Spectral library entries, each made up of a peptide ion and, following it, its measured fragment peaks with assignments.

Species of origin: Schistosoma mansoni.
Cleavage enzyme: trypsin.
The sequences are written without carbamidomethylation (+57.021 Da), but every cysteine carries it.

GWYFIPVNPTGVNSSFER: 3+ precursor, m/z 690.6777
[
1) (147.1130) 3
2) (147.1227) 3
3) (155.1176) 6
4) (157.0972) 3 = int. GV
5) (159.0916) 12 = imm W
6) (166.3847) 3
7) (167.0815) 5
8) (169.1336) 31 = int. PV-CO
9) (175.1189) 19 = y1
10) (183.1131) 4
11) (183.1496) 5
12) (185.0923) 5
13) (187.0462) 3
14) (187.0868) 13
15) (197.1285) 29 = int. PV
16) (199.1076) 3 = int. PT
17) (200.2462) 3
18) (201.1234) 3
19) (213.0866) 3
20) (216.1130) 24 = a2
21) (217.0825) 3
22) (227.1168) 3
23) (233.1647) 6
24) (244.1079) 55 = b2
25) (246.1271) 49
26) (270.3275) 4
27) (274.1216) 31
28) (283.1429) 4 = int. YF-CO
29) (311.1388) 14 = int. YF
30) (311.1711) 37 = int. PVN
31) (314.1506) 14
32) (316.2463) 3
33) (332.1604) 20
34) (362.1500) 5
35) (387.2053) 5
36) (391.6647) 12
37) (391.6952) 7
38) (407.1711) 30 = b3
39) (415.4648) 4
40) (417.2499) 15
41) (475.2303) 4
42) (512.0507) 4
43) (538.2625) 8 = y4
44) (554.2352) 5 = b4
45) (625.2965) 7 = y5
46) (720.4030) 17
47) (739.3339) 41 = y6
48) (895.4260) 56 = y8
49) (958.5022) 5
50) (996.4717) 22 = y9
51) (1075.5081) 7 = y10-H2O
52) (1093.5265) 100 = y10
53) (1207.5599) 29 = y11
54) (1239.6780) 98
55) (1307.9531) 7
56) (1403.6854) 15 = y13
57) (1566.7705) 70
58) (1956.1273) 7
]
P(correct): 0.99

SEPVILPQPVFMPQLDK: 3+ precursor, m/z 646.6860
[
1) (136.0746) 9
2) (147.1129) 3 = y1
3) (147.1277) 2
4) (154.0499) 5
5) (159.0917) 4
6) (169.1336) 55 = int. PV-CO
7) (170.6307) 2
8) (171.0764) 7
9) (174.4837) 2
10) (175.1191) 4
11) (183.1490) 2
12) (189.0871) 27 = a2
13) (197.1284) 51 = int. PV
14) (214.3172) 3
15) (217.0821) 11 = b2
16) (226.1185) 63 = int. PQ
17) (251.1217) 3
18) (252.1076) 2
19) (262.1392) 3 = y2
20) (277.1576) 2
21) (282.7755) 2
22) (303.1785) 2
23) (310.2126) 49 = int. PVI
24) (339.2033) 12 = int. LPQ
25) (344.1965) 4 = int. PVF
26) (375.2243) 9 = y3
27) (392.5802) 9
28) (392.6108) 5
29) (395.1934) 5 = b4-H2O
30) (395.3036) 4
31) (413.2003) 3 = b4
32) (422.2405) 6 = int. PQPV
33) (423.2968) 30 = int. PVIL
34) (435.8006) 2
35) (437.6290) 3
36) (454.2292) 19 = int. PQLD
37) (472.3946) 2
38) (508.2761) 3 = b5-H2O
39) (512.1393) 3
40) (520.3514) 6 = int. PVILP
41) (526.2863) 4 = b5
42) (537.3762) 3
43) (600.3354) 100 = y5
44) (621.3628) 5 = b6-H2O
45) (631.3817) 3
46) (639.3690) 5 = b6
47) (648.4073) 30 = int. PVILPQ
48) (681.2518) 4
49) (731.3761) 12 = y6
50) (799.1713) 4
51) (878.4437) 66 = y7
52) (958.7097) 4
53) (977.5105) 7 = y8
54) (1074.5593) 60 = y9
55) (1089.2754) 4
56) (1120.1335) 4
57) (1120.5791) 4
58) (1299.6699) 12 = y11
59) (1570.1990) 17
60) (1570.4252) 33
61) (1571.3368) 6
62) (1573.7124) 5
]
P(correct): 0.99